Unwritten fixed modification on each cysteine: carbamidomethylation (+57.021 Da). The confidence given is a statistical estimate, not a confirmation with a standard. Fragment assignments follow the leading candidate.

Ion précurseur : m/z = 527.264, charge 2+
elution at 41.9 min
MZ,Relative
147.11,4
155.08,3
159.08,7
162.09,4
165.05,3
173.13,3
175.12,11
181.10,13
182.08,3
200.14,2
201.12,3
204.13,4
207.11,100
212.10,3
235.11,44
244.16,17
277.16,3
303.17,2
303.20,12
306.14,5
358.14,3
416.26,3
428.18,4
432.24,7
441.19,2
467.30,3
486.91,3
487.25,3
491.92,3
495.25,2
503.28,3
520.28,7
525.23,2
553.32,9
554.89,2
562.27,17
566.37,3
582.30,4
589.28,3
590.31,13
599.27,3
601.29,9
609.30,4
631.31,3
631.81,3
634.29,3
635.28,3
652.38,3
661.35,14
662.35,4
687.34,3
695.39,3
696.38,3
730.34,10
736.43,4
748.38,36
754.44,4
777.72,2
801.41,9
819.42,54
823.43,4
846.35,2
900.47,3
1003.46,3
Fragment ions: 147.11 (y1 +K); 204.13 (y2 +G); 303.20 (y3 +V); 432.24 (y4 +E); 503.28 (y5 +A); 590.31 (y6 +S); 661.35 (y7 +A); 748.38 (y8 +S); 819.42 (y9 +A); 235.11 (b2 +SF); 306.14 (b3 +A); 801.41 (y9-H2O); 207.11 (a2); 159.08 (internal-AS)
Best candidate: SFASASAEVGK
Confidence: secure, 99%
Modified residues: none
Calculated mass: 1052.5138 Da
Intensity explained: 58%
Backbone bonds with an ion: 9 of 10
Measured neutral mass: 1052.513 Da
Order not fixed by the main ion series: S1-F2

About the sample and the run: The material is from Homo sapiens. Recorded for this sample: strain: NB4; material: cells; medium: RPMI-1640; method: label-free nanoLC-MS/MS, Q Exactive, Top10 HCD. Acquired with HCD fragmentation.